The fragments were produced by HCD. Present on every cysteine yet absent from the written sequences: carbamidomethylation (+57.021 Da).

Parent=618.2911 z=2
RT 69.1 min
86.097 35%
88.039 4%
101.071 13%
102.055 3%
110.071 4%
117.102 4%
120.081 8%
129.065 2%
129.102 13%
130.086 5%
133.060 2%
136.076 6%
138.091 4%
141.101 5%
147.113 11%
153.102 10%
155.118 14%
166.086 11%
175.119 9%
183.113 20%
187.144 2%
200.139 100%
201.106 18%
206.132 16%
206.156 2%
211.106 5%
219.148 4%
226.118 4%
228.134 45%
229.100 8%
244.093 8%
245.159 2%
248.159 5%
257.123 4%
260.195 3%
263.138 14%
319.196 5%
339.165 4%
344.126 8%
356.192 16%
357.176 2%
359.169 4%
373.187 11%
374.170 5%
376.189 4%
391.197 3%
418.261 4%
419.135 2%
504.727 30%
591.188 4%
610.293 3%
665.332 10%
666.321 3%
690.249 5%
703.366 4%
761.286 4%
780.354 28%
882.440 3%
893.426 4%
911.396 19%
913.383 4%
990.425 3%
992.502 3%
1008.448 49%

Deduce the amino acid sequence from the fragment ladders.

With m/z 618.2911 and charge 2+, the precursor has a neutral mass of 1234.568 Da.

Beginning at water plus a proton (19.018), read the y ions from the C-terminus:
y1 147.113: +128.095 = K
y2 248.159: +101.046 = T
y3 319.196: +71.037 = A
y4 418.261: +99.065 = V
y6 665.332: +247.071 = a mass that would fit C(+57.02) + S
y7 780.354: +115.022 = D
y8 911.396: +131.042 = M
y9 1008.448: +97.052 = P
What remains between the final y ion and the whole peptide (MH+)? 227.13 = a mass that would fit A + R, or L/I + N, or Q + V

The steps fix [227.13 Da]PMD[247.071 Da]VATK, where a mass stands for residues that they leave open.

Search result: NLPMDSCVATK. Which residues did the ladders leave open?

227.13: NL, 227.127 by calculation
247.071: SC(cam), 247.063 by calculation
The whole peptide comes to 1234.569 Da, against 1234.568 measured.

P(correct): 99%
Annotation: y1 147.11, y2 248.16, y3 319.20, y4 418.26, y6 665.33, y7 780.35, y8 911.40, y9 1008.45, y9^2 504.73, b2 228.13, y1-H2O 129.10, y1-NH3 130.09, b2-NH3 211.11, a2 200.14, internal PM-CO 201.11, internal PM 229.10, internal PMD 344.13, internal PMDSC 591.19, immonium L/I 86.10, immonium D 88.04